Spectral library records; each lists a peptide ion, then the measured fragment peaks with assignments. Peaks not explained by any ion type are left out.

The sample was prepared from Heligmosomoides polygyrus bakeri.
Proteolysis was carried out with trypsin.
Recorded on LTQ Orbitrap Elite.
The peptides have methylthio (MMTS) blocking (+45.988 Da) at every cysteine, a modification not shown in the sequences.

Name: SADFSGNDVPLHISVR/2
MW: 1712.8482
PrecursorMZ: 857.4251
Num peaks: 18
175.119 7 y_1
235.108 6 int. FS
393.177 8 a_4
421.172 6 b_4
474.302 14 y_4
508.205 6 b_5
611.363 13 y_5
647.351 9 y_12++
720.885 16 y_13++
778.393 12 y_14++
794.298 12 b_8
821.500 100 y_7
893.366 7 b_9
920.569 17 y_8
1035.599 11 y_9
1149.639 8 y_10
1206.660 21 y_11
1293.692 21 y_12
Est. probability: 0.90